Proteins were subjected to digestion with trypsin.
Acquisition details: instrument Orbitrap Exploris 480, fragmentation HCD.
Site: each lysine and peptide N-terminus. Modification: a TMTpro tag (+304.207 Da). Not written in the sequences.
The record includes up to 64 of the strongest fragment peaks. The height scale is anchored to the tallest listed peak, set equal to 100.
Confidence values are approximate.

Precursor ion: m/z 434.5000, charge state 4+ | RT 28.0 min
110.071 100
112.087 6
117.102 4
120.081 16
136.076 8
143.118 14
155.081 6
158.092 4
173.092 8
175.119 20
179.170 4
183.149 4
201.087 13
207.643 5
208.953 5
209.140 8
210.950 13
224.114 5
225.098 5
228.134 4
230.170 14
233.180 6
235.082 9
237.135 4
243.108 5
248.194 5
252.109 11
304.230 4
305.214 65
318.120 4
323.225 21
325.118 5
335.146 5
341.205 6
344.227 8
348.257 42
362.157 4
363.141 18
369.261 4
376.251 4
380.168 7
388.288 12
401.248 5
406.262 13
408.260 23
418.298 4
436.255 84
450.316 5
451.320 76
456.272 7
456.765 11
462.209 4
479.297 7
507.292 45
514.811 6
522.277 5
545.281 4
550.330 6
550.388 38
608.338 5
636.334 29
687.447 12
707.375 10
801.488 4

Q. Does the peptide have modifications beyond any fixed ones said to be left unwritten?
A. None.

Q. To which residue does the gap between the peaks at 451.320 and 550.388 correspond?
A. Observed difference: 99.068. Matching residue: valine (V). Residue mass: 99.068.

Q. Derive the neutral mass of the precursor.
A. By the relation M = (m/z − 1.00728) × 4, M is 1733.971 Da.

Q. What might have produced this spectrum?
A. MAEAVQNHVK
Match confidence: 0.99

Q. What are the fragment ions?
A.
110.07: imm(H)
173.09: int(AE-CO)
201.09: int(AE)
209.14: int(HV-CO)
224.11: int(NH-CO)
228.13: int(VQ)
237.14: int(HV)
243.11: int(QN)
252.11: int(NH)
305.21: whole tag
344.23: y3 2+
380.17: int(QNH)
401.25: y4 2+
408.26: a1
436.26: b1
451.32: y1
456.77: y5-NH3 2+
479.30: a2
507.29: b2
514.81: y6 2+
550.33: y7 2+
550.39: y2
608.34: a3
636.33: b3
687.45: y3
707.38: b4
801.49: y4

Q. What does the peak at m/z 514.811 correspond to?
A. It is y6 2+ at m/z 514.811: the last 6 residues (VQNHVK), charge 2+.